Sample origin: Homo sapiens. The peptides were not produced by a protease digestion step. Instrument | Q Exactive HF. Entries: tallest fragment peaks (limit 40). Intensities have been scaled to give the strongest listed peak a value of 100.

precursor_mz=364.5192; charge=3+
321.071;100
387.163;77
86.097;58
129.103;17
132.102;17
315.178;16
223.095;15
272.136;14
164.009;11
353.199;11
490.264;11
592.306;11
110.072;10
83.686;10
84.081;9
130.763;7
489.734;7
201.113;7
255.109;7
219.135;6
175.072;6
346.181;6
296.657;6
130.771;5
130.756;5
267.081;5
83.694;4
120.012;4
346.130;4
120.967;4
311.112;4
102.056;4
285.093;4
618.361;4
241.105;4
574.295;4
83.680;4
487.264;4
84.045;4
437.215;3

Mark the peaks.
132.102: y(1)
219.135: y(2)
490.264: y(4)
618.361: y(5)
353.199: y(6)++
272.136: b(2)
387.163: b(3)
437.215: b(7)++
255.109: b(2)-NH3
487.264: RDSK internal
84.081: K-NH3 immonium
86.097: L/I immonium

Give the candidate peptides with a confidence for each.
DRDSKRDSL, probability 99%

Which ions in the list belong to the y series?
y1, y2, y4, y5 and y6.

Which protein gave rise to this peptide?
Cyclin-dependent kinase 11A (CDK11A, Q9UQ88), residues 40 to 48 (other genes whose proteins hold it: 1).